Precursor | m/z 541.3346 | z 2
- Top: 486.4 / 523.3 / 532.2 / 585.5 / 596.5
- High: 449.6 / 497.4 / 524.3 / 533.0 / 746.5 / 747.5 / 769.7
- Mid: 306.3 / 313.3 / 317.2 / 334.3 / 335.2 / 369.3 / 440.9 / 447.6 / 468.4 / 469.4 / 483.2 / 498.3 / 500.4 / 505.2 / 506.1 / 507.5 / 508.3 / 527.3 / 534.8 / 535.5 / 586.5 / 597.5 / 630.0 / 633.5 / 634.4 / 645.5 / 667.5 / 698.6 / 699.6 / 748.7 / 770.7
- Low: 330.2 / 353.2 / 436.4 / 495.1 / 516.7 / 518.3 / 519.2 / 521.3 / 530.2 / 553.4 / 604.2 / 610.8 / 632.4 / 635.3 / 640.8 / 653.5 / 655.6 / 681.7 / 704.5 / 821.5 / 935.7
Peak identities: 313.3: b3 | 449.6: y8^2 | 468.4: y4-H2O | 469.4: y4-NH3 or a5 | 486.4: y4 | 497.4: b5 | 498.3: b5+i | 506.1: y9^2 | 532.2: precursor-H2O^2 | 585.5: y5 | 586.5: y5+i | 596.5: b6 | 597.5: b6+i | 698.6: y6 | 769.7: y7 | 770.7: y7+i | 935.7: b9
Likeliest peptide: ALQALVPELK, secure, 99%
Modified residues: none | Molecular formula: C50H88N12O14 | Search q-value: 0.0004 | Species: Selaginella moellendorffii | Order taken from the database: P7-L9

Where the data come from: The sample was obtained from Selaginella moellendorffii. Experimental condition: run type: fraction series; material: green tissue; extract: native protein extract, size exclusion chromatography; fraction: SEC fraction 33. The proteins were cleaved with trypsin. Source instrument: Orbitrap Fusion Lumos. Low-resolution MS/MS; allow 0.5 m/z on fragment masses.